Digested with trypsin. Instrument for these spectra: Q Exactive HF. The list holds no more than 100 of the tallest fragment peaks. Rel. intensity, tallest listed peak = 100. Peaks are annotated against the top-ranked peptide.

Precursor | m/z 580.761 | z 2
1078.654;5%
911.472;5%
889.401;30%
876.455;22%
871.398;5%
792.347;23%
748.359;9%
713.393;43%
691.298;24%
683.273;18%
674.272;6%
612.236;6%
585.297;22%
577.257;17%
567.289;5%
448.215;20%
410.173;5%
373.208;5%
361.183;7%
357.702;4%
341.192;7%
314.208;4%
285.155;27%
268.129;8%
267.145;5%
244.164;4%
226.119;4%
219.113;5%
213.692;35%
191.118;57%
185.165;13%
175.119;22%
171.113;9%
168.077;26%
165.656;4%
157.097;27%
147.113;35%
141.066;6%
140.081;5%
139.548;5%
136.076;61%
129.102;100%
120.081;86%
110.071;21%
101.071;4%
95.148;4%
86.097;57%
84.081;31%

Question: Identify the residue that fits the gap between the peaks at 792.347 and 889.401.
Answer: The spacing comes out at 97.054. That corresponds to proline (P), residue mass 97.053.

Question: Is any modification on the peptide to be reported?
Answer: The answer is no.

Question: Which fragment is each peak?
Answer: 129.102 is a2 | 157.097 is b2 | 175.119 is y1 | 361.183 is y3 | 448.215 is y4 | 577.257 is y5 | 674.272 is y6-17 | 691.298 is y6 | 792.347 is y7 | 871.398 is y8-18 | 889.401 is y8

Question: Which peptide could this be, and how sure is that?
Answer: GVDPTNESGER (confidence 99%)

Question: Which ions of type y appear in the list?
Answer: y1, y3, y4, y5, y6, y7 and y8.

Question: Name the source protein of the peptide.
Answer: Chorismate mutase (ARO7, P32178), residues 213 to 223.

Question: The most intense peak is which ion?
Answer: The ion observed at m/z 129.102 is a2. It represents the first 2 residues (GV), charge 1+, minus CO.

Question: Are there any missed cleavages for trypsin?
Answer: Missed cleavages: none.